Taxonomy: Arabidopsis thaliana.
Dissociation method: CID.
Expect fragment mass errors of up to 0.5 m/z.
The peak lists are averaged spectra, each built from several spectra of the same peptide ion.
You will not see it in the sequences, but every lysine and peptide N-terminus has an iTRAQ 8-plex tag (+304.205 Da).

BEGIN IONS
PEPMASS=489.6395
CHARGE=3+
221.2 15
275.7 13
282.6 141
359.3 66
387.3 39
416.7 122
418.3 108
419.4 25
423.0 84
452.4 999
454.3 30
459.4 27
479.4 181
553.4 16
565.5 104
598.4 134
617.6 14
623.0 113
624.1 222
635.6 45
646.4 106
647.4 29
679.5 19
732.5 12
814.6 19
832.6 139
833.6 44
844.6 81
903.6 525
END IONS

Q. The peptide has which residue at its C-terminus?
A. Lysine [K].

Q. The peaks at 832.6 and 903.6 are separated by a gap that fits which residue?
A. Gap: 71.0 | Match: alanine (A) | Residue mass: 71.0

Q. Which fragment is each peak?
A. 282.6: y2++ | 359.3: b4++ | 416.7: b5++ | 418.3: b1 | 419.4: b1 13C | 452.4: b6++ | 635.6: y3 | 646.4: b3 | 647.4: b3 13C | 832.6: b5 | 833.6: b5 13C | 903.6: b6

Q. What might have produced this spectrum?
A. LVEADALK
Confidence: 0.99

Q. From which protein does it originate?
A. UTP--glucose-1-phosphate uridylyltransferase 1 (UGP1, P57751), residues 308 to 315 (shared; other genes: 1).